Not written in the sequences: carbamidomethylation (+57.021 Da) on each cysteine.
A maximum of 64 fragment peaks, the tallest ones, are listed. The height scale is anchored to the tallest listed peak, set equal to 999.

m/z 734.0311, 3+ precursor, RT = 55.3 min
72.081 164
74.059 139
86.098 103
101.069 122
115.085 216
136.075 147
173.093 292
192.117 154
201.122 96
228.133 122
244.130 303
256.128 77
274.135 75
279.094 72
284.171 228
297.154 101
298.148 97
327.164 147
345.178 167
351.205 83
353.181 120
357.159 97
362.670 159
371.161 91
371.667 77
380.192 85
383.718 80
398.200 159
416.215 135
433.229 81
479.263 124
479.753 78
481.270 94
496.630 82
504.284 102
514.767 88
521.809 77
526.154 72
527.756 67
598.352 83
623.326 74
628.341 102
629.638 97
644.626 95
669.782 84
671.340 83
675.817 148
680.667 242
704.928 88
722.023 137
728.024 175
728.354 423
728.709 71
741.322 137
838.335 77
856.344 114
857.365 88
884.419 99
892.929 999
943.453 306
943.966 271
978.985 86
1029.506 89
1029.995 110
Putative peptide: AATATPGTLYVQVADPNMDHK
ID confidence: fairly confident, 90%
PTMs: none
Formula: C95H150N26O32S
Explained intensity: 56%
Cleavages seen: 8 of 20
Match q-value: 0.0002
Protein: Endoglucanase (L484_015352, W9RC29)
Residues: 132-152
Observed mass: 2199.071 Da
Peak annotations:
892.929  y16^2
728.354  prec-NH3^3
943.453  y17^2
244.130  b3
173.093  int. AT
284.171  y2
115.085  a2
728.024  prec-H2O^3
345.178  int. ATAT
72.081  immonium V
398.200  b5-H2O
136.075  immonium Y
327.164  int. ATPG
74.059  y1^2
741.322  y6
416.215  b5
228.133  int. VQ
86.098  immonium L/I
504.284  int. LYVQ
297.154  b4-H2O
884.419  y16-NH3^2
1029.506  y19^2
978.985  y18^2
671.340  b8
256.128  int. TPG
838.335  y7-H2O

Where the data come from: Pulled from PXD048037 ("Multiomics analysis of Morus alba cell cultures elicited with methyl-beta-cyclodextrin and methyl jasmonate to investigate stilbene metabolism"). Derived from Morus alba. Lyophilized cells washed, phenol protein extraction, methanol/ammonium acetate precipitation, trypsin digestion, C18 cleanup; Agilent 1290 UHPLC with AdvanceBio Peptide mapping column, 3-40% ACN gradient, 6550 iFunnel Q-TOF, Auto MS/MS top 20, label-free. Sample details: material: suspension culture cells; extract: total protein, phenol extraction, tryptic digest; time: 72 h. Digestion: trypsin. The fragmentation method was CID, and the measurements were made on 6550 iFunnel Q-TOF LC/MS.